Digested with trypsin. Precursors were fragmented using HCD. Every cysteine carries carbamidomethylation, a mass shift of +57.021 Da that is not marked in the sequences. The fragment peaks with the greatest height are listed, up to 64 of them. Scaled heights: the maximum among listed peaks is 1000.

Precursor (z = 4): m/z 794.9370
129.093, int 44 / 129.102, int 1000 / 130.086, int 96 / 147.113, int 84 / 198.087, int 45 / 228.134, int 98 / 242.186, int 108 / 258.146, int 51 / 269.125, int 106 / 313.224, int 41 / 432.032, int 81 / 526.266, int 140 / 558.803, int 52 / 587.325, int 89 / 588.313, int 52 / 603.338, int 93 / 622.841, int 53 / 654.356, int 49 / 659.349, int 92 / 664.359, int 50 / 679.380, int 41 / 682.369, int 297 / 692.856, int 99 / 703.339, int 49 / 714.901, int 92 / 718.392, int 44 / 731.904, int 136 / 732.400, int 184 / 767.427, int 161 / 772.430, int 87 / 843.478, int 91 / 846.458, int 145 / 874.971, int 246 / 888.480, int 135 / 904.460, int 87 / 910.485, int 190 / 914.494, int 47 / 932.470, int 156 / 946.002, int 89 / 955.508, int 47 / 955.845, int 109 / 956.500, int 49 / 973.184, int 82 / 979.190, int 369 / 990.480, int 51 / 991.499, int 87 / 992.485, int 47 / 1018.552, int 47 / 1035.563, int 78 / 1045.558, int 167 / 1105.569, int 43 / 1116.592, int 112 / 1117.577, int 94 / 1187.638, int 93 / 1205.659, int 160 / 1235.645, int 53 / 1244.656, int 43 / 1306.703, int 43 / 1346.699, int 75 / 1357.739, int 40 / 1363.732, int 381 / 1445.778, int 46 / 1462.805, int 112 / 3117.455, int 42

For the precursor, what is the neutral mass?
A neutral mass of 3175.719 Da follows from (m/z − 1.00728) × 4.

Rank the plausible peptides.
IKAAMPRIYELAAGGTAVGTGLNTRIGFAEK - 99%

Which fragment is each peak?
y1-H2O: 129.102
y1-NH3: 130.086
y1: 147.113
internal LN: 228.134
b2: 242.186
y2-H2O: 258.146
b3: 313.224
b10^2: 587.325
y11^2: 603.338
internal PRIYE: 659.349
y6: 664.359
b12^2: 679.380
y13^2: 682.369
b13^2: 714.901
y14^2: 731.904
y14^2 isotope: 732.400
y15^2: 767.427
internal PRIYEL: 772.430
y17^2: 846.458
y18^2: 874.971
y19^2: 910.485
y20^2: 946.002
y28^3: 955.508
y28^3 isotope: 955.845
y29^3: 979.190
y9: 1035.563
y11-H2O: 1187.638
y11: 1205.659
y12: 1306.703
y13-NH3: 1346.699
y13: 1363.732
y14-NH3: 1445.778
y14: 1462.805

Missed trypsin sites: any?
Yes, 3: after K2, R7 and R25.

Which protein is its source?
Fumarate hydratase, mitochondrial (FH, P07954), residues 262 to 292.